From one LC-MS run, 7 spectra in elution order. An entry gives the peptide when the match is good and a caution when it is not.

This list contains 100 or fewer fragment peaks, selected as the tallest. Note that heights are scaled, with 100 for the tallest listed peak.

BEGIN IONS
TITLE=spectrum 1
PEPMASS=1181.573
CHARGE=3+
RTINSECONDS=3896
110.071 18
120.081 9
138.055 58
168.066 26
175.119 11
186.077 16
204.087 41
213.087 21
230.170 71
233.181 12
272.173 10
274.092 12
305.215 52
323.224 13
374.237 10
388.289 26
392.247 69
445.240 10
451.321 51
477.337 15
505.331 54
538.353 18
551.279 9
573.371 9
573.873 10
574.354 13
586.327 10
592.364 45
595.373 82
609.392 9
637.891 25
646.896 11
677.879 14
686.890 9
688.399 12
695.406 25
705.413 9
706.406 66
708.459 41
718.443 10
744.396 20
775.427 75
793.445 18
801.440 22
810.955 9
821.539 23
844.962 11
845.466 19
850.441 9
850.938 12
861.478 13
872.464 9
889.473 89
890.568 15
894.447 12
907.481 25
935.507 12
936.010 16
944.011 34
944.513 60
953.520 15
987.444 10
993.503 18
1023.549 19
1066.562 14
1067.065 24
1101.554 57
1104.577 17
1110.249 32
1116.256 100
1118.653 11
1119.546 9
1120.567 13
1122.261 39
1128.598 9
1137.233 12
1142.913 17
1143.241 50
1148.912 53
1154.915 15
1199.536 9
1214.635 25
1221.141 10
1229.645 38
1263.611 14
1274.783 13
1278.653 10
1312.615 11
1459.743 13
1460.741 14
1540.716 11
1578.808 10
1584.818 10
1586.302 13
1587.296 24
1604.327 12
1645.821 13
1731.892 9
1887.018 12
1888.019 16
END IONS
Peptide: [TMTpro]-SLSNS[Phospho]NPDISGTPTSPDDEVRS[Phospho]IIGSK[TMTpro] as its M+1 isotope [99%]
Monoisotopic mass: 3540.6883 Da | Measured neutral mass: 3541.697 Da (M+1 peak)
Explained peaks:
* 213.087 = PD internal
* 305.215 = cleaved tag
* 392.247 = b1
* 451.321 = y1
* 477.337 = a2
* 505.331 = b2
* 538.353 = y2
* 573.371 = y8-H3PO4++
* 573.873 = y8-H3PO4++ isotope
* 574.354 = b3-H2O
* 592.364 = b3
* 595.373 = y3
* 637.891 = y9-H3PO4++
* 677.879 = y9-H2O++
* 686.890 = y9++
* 688.399 = b4-H2O
* 695.406 = y10-H3PO4++
* 706.406 = b4
* 708.459 = y4
* 744.396 = y10++
* 775.427 = b5-H3PO4
* 801.440 = y12-H3PO4++
* 821.539 = y5
* 844.962 = y13-H3PO4++
* 845.466 = y13-H3PO4++ isotope
* 850.441 = y12++
* 850.938 = y12++ isotope
* 889.473 = b6-H3PO4
* 890.568 = y6-H3PO4
* 944.011 = y15-H3PO4++
* 944.513 = y15-H3PO4++ isotope
* 987.444 = b6
* 1066.562 = y18-H3PO4++
* 1067.065 = y18-H3PO4++ isotope
* 1101.554 = b8-H3PO4
* 1199.536 = b8
* 1214.635 = b9-H3PO4
* 1274.783 = y9-H3PO4
* 1312.615 = b9
* 1459.743 = b12-H3PO4
* 1460.741 = b12-H3PO4 isotope
* 1887.018 = y15-H3PO4
* 1888.019 = y15-H3PO4 isotope

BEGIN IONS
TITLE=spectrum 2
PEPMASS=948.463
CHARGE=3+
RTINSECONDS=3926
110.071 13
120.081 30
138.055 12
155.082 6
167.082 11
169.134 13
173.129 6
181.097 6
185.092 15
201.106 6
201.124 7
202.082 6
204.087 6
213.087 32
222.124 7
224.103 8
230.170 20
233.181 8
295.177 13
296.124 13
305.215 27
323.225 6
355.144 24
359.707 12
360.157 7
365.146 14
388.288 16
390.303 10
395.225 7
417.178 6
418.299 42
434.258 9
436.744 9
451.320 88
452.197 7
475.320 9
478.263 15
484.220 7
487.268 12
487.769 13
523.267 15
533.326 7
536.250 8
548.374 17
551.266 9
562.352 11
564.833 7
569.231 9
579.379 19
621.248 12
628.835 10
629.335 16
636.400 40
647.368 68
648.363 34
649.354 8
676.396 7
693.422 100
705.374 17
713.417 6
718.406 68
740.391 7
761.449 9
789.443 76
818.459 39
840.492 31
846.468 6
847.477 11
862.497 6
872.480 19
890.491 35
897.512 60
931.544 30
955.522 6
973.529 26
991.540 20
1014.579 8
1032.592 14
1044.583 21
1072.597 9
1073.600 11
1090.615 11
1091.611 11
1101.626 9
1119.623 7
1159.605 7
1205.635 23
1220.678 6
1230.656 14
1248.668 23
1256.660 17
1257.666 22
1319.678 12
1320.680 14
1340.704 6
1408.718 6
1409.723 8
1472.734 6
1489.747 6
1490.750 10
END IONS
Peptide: [TMTpro]-IGGDAATTVN[Deamidated]NS[Phospho]TPDFGFGGQK[TMTpro] [80%]; else [TMTpro]-IGGDAATTVNN[Deamidated]S[Phospho]TPDFGFGGQK[TMTpro] [10%]
Measured neutral mass: 2842.367 Da
Explained peaks, assuming the first:
* 120.081 = imm F
* 173.129 = TV-CO internal
* 185.092 = PD-CO internal
* 201.124 = TV internal
* 213.087 = PD internal
* 305.215 = cleaved tag
* 360.157 = PDF internal
* 390.303 = a1
* 417.178 = PDFG internal
* 418.299 = b1
* 451.320 = y1
* 475.320 = b2
* 562.352 = y2-NH3
* 579.379 = y2
* 628.835 = y9++
* 629.335 = y9++ isotope
* 636.400 = y3
* 647.368 = b4
* 676.396 = y4-NH3
* 693.422 = y4
* 718.406 = b5
* 761.449 = a6
* 789.443 = b6
* 840.492 = y5
* 862.497 = a7
* 872.480 = b7-H2O
* 890.491 = b7
* 897.512 = y6
* 973.529 = b8-H2O
* 991.540 = b8
* 1044.583 = y7
* 1072.597 = b9-H2O
* 1073.600 = b9-H2O isotope
* 1090.615 = b9
* 1091.611 = b9 isotope
* 1159.605 = y8
* 1205.635 = b10
* 1256.660 = y9
* 1257.666 = y9 isotope
* 1319.678 = b11
* 1320.680 = b11 isotope
* 1489.747 = b13-H3PO4
* 1490.750 = b13-H3PO4 isotope

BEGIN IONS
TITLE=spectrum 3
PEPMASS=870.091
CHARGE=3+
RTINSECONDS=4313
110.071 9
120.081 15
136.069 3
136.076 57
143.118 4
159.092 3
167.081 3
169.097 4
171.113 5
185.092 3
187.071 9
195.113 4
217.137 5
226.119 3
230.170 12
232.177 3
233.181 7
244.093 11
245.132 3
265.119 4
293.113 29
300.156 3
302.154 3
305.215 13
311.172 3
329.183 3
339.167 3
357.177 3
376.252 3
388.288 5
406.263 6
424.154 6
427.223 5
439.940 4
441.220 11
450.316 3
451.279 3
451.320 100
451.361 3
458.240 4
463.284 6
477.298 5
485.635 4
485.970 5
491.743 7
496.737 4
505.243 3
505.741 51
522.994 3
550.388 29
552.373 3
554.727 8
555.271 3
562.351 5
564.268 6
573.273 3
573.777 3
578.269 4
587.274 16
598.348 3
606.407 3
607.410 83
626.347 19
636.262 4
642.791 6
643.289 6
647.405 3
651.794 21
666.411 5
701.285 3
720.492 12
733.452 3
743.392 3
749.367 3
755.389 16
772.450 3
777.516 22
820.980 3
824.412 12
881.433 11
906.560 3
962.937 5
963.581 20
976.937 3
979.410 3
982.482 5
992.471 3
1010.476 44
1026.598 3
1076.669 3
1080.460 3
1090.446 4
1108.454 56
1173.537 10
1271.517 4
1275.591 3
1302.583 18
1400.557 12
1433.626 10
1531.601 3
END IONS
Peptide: [TMTpro]-TGYES[Phospho]GEYEMLGEGLGVK[TMTpro] as its M+1 isotope [99%]
Monoisotopic mass: 2606.2472 Da | Measured neutral mass: 2607.251 Da (M+1 peak)
Explained peaks:
* 136.076 = imm Y
* 143.118 = LG-CO internal
* 171.113 = LG internal
* 187.071 = GE internal
* 217.137 = ML-CO internal
* 244.093 = GEG internal
* 245.132 = ML internal
* 265.119 = YE-CO internal
* 293.113 = YE internal
* 300.156 = LGE internal
* 302.154 = MLG internal
* 305.215 = cleaved tag
* 357.177 = LGEG internal
* 406.263 = b1
* 424.154 = YEM internal
* 451.320 = y1
* 463.284 = b2
* 550.388 = y2
* 598.348 = a3
* 607.410 = y3
* 626.347 = b3
* 720.492 = y4
* 755.389 = b4
* 777.516 = y5
* 824.412 = b5-H3PO4
* 881.433 = b6-H3PO4
* 906.560 = y6
* 963.581 = y7
* 979.410 = b6
* 1010.476 = b7-H3PO4
* 1076.669 = y8
* 1080.460 = a7
* 1090.446 = b7-H2O
* 1108.454 = b7
* 1173.537 = b8-H3PO4
* 1271.517 = b8
* 1302.583 = b9-H3PO4
* 1400.557 = b9
* 1433.626 = b10-H3PO4
* 1531.601 = b10

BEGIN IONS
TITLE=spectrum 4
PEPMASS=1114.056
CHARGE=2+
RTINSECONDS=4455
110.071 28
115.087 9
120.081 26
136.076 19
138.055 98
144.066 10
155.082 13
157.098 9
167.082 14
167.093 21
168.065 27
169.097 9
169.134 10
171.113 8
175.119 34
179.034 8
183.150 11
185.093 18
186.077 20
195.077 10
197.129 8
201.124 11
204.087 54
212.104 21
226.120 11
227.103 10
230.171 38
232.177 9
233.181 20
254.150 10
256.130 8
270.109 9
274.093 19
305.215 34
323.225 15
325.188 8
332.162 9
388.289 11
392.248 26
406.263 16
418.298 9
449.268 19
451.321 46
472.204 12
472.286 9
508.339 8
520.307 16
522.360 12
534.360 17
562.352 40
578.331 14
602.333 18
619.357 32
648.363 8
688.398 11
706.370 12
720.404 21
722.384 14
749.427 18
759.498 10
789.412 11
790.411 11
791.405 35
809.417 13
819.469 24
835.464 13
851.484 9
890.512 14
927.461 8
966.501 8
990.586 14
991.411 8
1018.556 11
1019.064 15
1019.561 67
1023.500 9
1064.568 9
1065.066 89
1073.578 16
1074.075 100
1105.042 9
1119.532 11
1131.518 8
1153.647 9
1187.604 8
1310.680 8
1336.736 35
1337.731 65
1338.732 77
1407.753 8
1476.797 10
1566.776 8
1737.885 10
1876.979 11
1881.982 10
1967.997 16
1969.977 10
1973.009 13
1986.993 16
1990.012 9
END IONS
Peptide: [TMTpro]-SGLC[Carbamidomethyl]S[Phospho]PSYVAVTPFSLR as its M+2 isotope [85%]; else [TMTpro]-SGLC[Carbamidomethyl]SPS[Phospho]YVAVTPFSLR as its M+2 isotope [10%]
The peaks do not settle the modification site.
Monoisotopic mass: 2224.0924 Da | Measured neutral mass: 2226.097 Da (M+2 peak)
Explained peaks, assuming the first:
* 120.081 = imm F
* 136.076 = imm Y
* 175.119 = y1
* 305.215 = cleaved tag
* 392.248 = b1
* 449.268 = b2
* 534.360 = a3
* 562.352 = b3
* 602.333 = y5-NH3
* 619.357 = y5
* 720.404 = y6
* 722.384 = b4
* 791.405 = b5-H3PO4
* 819.469 = y7
* 890.512 = y8
* 1336.736 = y12
* 1337.731 = y12 isotope
* 1338.732 = y12 2nd isotope

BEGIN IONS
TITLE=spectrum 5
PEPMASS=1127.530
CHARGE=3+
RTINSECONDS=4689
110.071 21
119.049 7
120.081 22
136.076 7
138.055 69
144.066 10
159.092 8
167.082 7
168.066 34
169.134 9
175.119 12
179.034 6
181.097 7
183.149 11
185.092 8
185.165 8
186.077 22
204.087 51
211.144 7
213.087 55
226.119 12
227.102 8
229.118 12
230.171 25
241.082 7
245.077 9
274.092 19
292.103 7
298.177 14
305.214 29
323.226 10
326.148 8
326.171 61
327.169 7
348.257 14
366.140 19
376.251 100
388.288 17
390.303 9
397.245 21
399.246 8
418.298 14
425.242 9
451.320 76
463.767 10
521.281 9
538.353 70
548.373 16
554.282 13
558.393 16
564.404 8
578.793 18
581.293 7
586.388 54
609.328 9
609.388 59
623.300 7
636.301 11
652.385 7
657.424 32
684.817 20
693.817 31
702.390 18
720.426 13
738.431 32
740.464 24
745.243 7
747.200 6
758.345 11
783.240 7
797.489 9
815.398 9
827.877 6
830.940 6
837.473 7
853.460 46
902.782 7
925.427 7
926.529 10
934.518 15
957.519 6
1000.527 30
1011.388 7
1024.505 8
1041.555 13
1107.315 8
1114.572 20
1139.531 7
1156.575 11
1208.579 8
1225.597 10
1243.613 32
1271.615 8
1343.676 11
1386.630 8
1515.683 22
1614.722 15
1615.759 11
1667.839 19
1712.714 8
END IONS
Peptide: [TMTpro]-APLAT[Phospho]GEDDDDEVPDLVENFDEASK[TMTpro] as its M+1 isotope [99%]
Monoisotopic mass: 3378.5525 Da | Measured neutral mass: 3379.568 Da (M+1 peak)
Explained peaks:
* 120.081 = imm F
* 183.149 = PL-CO internal
* 185.092 = PD-CO internal
* 211.144 = PL internal
* 213.087 = PD internal
* 229.118 = EV internal
* 245.077 = ED internal
* 305.214 = cleaved tag
* 326.171 = EVP internal
* 348.257 = a1
* 366.140 = LAT[Phospho] internal
* 376.251 = b1
* 425.242 = VPDL internal
* 451.320 = y1
* 538.353 = y2
* 554.282 = PDLVE internal
* 558.393 = a3
* 586.388 = b3
* 609.388 = y3
* 657.424 = b4
* 720.426 = y4-H2O
* 738.431 = y4
* 740.464 = b5-H3PO4
* 797.489 = b6-H3PO4
* 853.460 = y5
* 926.529 = b7-H3PO4
* 1000.527 = y6
* 1024.505 = b7
* 1041.555 = b8-H3PO4
* 1114.572 = y7
* 1139.531 = b8
* 1156.575 = b9-H3PO4
* 1225.597 = y8-H2O
* 1243.613 = y8
* 1271.615 = b10-H3PO4
* 1386.630 = b11-H3PO4
* 1515.683 = b12-H3PO4
* 1667.839 = y12
* 1712.714 = b13

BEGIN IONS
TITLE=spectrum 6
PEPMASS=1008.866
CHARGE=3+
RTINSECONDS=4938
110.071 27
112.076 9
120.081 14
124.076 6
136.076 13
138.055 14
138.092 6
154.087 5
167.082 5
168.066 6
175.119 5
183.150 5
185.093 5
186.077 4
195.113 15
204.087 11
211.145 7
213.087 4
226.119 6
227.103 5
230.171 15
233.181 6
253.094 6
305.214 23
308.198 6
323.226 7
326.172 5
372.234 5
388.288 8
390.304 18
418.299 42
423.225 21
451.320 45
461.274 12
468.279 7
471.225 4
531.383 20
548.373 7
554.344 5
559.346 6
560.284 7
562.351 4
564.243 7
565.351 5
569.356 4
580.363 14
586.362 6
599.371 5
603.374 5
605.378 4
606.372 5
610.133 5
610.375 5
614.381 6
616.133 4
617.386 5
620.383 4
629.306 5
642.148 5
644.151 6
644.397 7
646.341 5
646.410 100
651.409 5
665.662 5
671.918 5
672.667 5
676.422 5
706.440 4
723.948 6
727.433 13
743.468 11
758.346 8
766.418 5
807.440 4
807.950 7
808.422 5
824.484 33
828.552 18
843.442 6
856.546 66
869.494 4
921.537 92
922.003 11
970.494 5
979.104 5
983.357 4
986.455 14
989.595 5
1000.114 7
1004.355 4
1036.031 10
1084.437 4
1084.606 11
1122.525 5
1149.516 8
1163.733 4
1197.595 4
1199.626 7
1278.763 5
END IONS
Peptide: [TMTpro]-IIDPLPPIDHS[Phospho]EIDYPPFEK[TMTpro] as its M+1 isotope [99%]
Monoisotopic mass: 3022.5590 Da | Measured neutral mass: 3023.576 Da (M+1 peak)
Explained peaks:
* 110.071 = imm H
* 120.081 = imm F
* 136.076 = imm Y
* 183.150 = PL-CO internal
* 185.093 = DP-CO internal
* 195.113 = PP internal
* 211.145 = PL internal
* 213.087 = DP internal
* 253.094 = DH internal
* 305.214 = cleaved tag
* 308.198 = PLP internal
* 326.172 = IDP internal
* 390.304 = a1
* 418.299 = b1
* 423.225 = DPLP internal
* 451.320 = y1
* 461.274 = y5++
* 471.225 = PPFE internal
* 531.383 = b2
* 560.284 = PPIDH internal
* 562.351 = y2-H2O
* 580.363 = y2
* 646.410 = b3
* 727.433 = y3
* 743.468 = b4
* 807.440 = b12-H3PO4++
* 824.484 = y4
* 828.552 = a5
* 856.546 = b5
* 921.537 = y5
* 970.494 = b14++
* 1084.606 = y6
* 1163.733 = b8
* 1199.626 = y7
* 1278.763 = b9

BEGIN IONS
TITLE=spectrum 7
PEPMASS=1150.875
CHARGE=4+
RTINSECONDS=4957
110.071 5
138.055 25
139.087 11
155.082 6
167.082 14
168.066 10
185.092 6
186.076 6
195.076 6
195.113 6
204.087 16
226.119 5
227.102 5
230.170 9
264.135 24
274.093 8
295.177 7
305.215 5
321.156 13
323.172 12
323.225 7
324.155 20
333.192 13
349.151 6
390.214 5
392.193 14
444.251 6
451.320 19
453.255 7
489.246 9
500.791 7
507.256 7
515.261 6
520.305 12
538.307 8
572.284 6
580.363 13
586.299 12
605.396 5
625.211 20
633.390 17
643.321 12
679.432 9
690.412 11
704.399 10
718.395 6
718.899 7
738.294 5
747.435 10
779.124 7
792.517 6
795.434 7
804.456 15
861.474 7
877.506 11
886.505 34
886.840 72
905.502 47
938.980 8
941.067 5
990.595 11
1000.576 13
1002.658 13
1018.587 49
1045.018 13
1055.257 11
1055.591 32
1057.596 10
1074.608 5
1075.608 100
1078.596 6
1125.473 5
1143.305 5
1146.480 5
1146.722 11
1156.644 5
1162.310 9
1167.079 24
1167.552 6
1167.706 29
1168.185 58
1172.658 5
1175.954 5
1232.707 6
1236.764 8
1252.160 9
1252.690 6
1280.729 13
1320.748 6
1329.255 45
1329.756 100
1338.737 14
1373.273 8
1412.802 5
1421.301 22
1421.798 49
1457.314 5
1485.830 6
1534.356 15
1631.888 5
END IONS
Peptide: [TMTpro]-GGTLGGGTLGPPS[Phospho]PPGAPSPPEPGGEIELVFRPHPLLVEK[TMTpro] as its M+1 isotope [98%]
Monoisotopic mass: 4598.4435 Da | Measured neutral mass: 4599.471 Da (M+1 peak)
Explained peaks:
* 110.071 = imm H
* 226.119 = PGA internal
* 305.215 = cleaved tag
* 323.172 = PPGA internal
* 324.155 = PPE internal
* 451.320 = y1
* 507.256 = PPGAPS internal
* 520.305 = b3
* 580.363 = y2
* 605.396 = a4
* 633.390 = b4
* 679.432 = y3
* 690.412 = b5
* 747.435 = b6
* 792.517 = y4
* 804.456 = b7
* 877.506 = a8
* 886.505 = y21+++
* 886.840 = y21+++ isotope
* 905.502 = b8
* 941.067 = y13++
* 990.595 = a9
* 1000.576 = b9-H2O
* 1002.658 = y6
* 1018.587 = b9
* 1055.257 = y27+++
* 1055.591 = y27+++ isotope
* 1057.596 = b10-H2O
* 1075.608 = b10
* 1172.658 = b11
* 1236.764 = y8
* 1280.729 = y20++
* 1320.748 = y21-NH3++
* 1329.255 = y21++
* 1329.756 = y21++ isotope
* 1338.737 = b13-H3PO4
* 1421.301 = y23++
* 1421.798 = y23++ isotope

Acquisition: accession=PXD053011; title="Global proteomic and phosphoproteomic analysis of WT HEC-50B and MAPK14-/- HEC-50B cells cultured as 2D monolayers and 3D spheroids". Origin (species): Homo sapiens. The sample: strain: HEC-50B; material: cells; time: 12 days culture; extract: phosphopeptides (Fe-NTA enrichment); mixed conditions: wild type and MAPK14 knockout, 2D monolayer and 3D spheroid; fraction: 3. Proteins were digested with trypsin. Fragment spectra were generated by HCD and measured on Orbitrap Exploris 480.